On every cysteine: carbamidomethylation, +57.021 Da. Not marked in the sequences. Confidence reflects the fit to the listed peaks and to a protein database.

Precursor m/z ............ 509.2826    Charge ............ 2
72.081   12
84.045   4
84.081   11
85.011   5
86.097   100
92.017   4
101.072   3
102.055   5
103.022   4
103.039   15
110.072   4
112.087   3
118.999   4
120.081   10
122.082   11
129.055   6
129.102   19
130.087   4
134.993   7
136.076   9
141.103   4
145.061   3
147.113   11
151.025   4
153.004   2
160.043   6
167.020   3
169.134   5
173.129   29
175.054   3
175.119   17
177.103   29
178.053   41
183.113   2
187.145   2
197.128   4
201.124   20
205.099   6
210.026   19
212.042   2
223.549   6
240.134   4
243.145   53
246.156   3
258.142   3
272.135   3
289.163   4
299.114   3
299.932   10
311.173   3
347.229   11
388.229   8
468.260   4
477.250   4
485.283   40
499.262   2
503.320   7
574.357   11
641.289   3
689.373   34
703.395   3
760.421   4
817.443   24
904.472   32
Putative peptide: ISGGEAGVTVK
Confidence: 99%
Could also be: none
Modifications: none
Chemical formula: C43H76N12O16
Calculated mass: 1016.5502 Da
Precursor error: +0.4 ppm
Intensity explained: 43%
From protein: Protein SSD1 (SSD1, P24276)
Residues: 182-192
Taxon: Saccharomyces cerevisiae
Order not shown by the fragments: G7-V8, T9-V10
Peak assignments:
72.08 → immonium V
84.05 → immonium E-H2O
84.08 → immonium K-NH3
86.10 → immonium L/I
102.06 → immonium E
129.10 → y1-H2O
130.09 → y1-NH3
147.11 → y1
173.13 → a2
183.11 → b2-H2O
201.12 → b2
240.13 → b3-H2O
258.14 → b3
347.23 → y3
503.32 → y5
574.36 → y6
703.40 → y7
760.42 → y8
817.44 → y9
904.47 → y10

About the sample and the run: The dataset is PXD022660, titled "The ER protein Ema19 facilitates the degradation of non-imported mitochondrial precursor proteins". The study's record names Chlamydomonas reinhardtii and Saccharomyces cerevisiae. Experimental condition: material: cell lysate; medium: full medium with 2% glucose; extract: GFP-Trap co-immunoprecipitation, on-bead tryptic digest. The digest was prepared with trypsin. Source instrument: Q Exactive HF. Multiply charged fragments may be listed at their singly charged m/z, since the data were charge-deconvoluted.